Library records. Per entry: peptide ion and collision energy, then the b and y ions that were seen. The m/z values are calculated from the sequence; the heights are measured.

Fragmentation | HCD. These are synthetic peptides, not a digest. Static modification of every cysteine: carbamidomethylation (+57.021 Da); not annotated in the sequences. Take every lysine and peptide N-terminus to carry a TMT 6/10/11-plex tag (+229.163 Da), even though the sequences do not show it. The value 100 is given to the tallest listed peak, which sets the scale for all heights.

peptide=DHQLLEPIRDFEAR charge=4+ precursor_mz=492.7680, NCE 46
175.119	38	y1
241.632	19	b2²⁺
246.156	28	y2
305.661	29	b3²⁺
345.197	100	b1
362.203	3	b4²⁺
375.199	5	y3
397.201	2	y6²⁺
453.743	2	y7²⁺
482.256	73	b2
483.266	14	b6²⁺
502.270	22	y8²⁺
522.267	24	y4
566.791	4	y9²⁺
610.315	14	b3
623.333	7	y10²⁺
637.294	15	y5
679.875	3	y11²⁺
723.399	2	b4

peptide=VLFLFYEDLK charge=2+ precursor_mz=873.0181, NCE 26
329.239	47	b1
376.276	30	y1
442.323	47	b2
489.360	100	y2
589.391	45	b3
604.387	20	y3
702.475	47	b4
733.429	16	y4
849.544	33	b5
896.493	39	y5
1012.607	7	b6
1043.561	52	y6
1141.650	17	b7
1156.645	39	y7
1256.676	67	b8
1303.714	32	y8
1369.760	13	b9
1416.798	49	y9

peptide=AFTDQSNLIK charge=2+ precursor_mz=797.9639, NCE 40
301.207	71	b1
376.276	95	y1
448.276	37	b2
489.360	43	y2
549.323	16	b3
602.444	19	y3
664.350	100	b4
716.487	15	y4
792.409	25	b5
803.519	20	y5
879.441	20	b6
931.577	22	y6
993.484	55	b7
1046.604	11	y7
1106.568	36	b8
1147.652	12	y8
1219.652	16	b9
1294.720	11	y9

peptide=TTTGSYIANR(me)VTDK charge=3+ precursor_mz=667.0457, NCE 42
331.218	32	b1
376.276	100	y1
431.271	3	y5²⁺
432.266	15	b2
488.293	3	y6²⁺
491.303	21	y2
533.313	10	b3
590.335	13	b4
592.350	59	y3
654.859	6	b10²⁺
661.885	5	y9²⁺
677.367	54	b5
691.419	50	y4
705.401	4	y10²⁺
733.912	10	y11²⁺
754.917	3	b12²⁺
784.436	18	y12²⁺
812.431	59	b13²⁺
834.960	18	y13²⁺
840.430	64	b6
953.514	28	b7
1024.551	12	b8
1138.594	7	b9

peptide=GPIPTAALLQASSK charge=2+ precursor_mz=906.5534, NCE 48
287.192	100	b1
376.276	16	y1
384.244	34	b2
463.308	11	y2
497.328	44	b3
550.340	10	y3
594.381	1	b4
621.377	7	y4
695.429	10	b5
749.435	4	y5
766.466	10	b6
837.503	10	b7
862.520	2	y6
950.587	3	b8

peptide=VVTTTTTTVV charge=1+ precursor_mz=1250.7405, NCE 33
329.239	92	b1
428.307	100	b2
529.355	73	b3
630.402	68	b4
731.450	66	b5
832.498	56	b6
933.545	49	b7
1034.593	47	b8
1133.661	26	b9

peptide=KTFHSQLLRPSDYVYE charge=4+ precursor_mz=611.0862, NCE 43
148.060	26	y1
294.218	6	b1²⁺
311.124	23	y2
324.873	1	b4³⁺
344.742	8	b2²⁺
396.569	3	b6³⁺
418.276	12	b3²⁺
434.264	3	b7³⁺
486.805	13	b4²⁺
523.992	6	b9³⁺
530.321	6	b5²⁺
585.354	6	b11³⁺
587.428	6	b1
594.351	13	b6²⁺
623.696	100	b12³⁺
650.893	10	b7²⁺
678.051	5	b13³⁺
688.476	2	b2
707.435	5	b8²⁺
785.485	1	b9²⁺
835.544	1	b3
935.041	19	b12²⁺
1016.573	1	b13²⁺
1066.107	1	b14²⁺

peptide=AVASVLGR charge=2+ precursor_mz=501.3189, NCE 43
175.119	71	y1
232.140	13	y2
301.207	50	b1
345.224	9	y3
400.276	32	b2
444.293	6	y4
471.313	40	b3
531.325	10	y5
558.345	100	b4
602.362	19	y6
657.413	39	b5
701.430	20	y7
770.497	9	b6

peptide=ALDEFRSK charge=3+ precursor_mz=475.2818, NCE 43
301.207	40	b1
310.208	4	y3²⁺
376.276	36	y1
383.742	52	y4²⁺
414.291	27	b2
448.264	28	y5²⁺
463.308	69	y2
481.269	6	b6²⁺
505.777	3	y6²⁺
524.785	2	b7²⁺
529.318	100	b3
562.319	5	y7²⁺
658.361	39	b4
805.429	5	b5
1010.547	2	y6

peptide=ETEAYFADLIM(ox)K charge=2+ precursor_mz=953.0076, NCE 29
359.213	47	b1
376.276	45	y1
460.260	18	b2
523.311	43	y2
589.303	62	b3
636.395	18	y3
660.340	58	b4
749.479	72	y4
823.404	74	b5
864.506	21	y5
935.543	38	y6
970.472	47	b6
1041.509	26	b7
1082.612	34	y7
1156.536	100	b8
1245.675	28	y8
1269.620	30	b9
1316.712	27	y9
1382.704	39	b10
1445.755	9	y10
1529.740	11	b11
1546.802	19	y11

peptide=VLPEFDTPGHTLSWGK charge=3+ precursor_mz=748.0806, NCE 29
329.239	13	b1
376.276	18	y1
433.297	64	y2
442.323	40	b2
529.303	25	y7²⁺
606.340	85	y9²⁺
619.377	51	y3
656.864	90	y10²⁺
661.851	59	b10²⁺
668.418	17	b4
706.409	100	y4
712.375	75	b11²⁺
768.917	42	b12²⁺
787.912	4	y12²⁺
812.433	35	b13²⁺
815.486	4	b5
819.493	68	y5
900.960	16	y14²⁺
905.472	4	b14²⁺
920.540	63	y6
930.513	72	b6
957.502	4	y15²⁺
1031.561	60	b7
1057.599	8	y7
1114.621	11	y8
1185.635	20	b9
1211.673	13	y9

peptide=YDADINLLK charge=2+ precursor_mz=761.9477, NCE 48
376.276	31	y1
393.234	16	b1
489.360	15	y2
508.260	53	b2
579.298	11	b3
602.444	5	y3
694.325	100	b4
716.487	4	y4
807.409	11	b5
829.571	1	y5
921.452	22	b6
1015.635	1	y7
1034.536	2	b7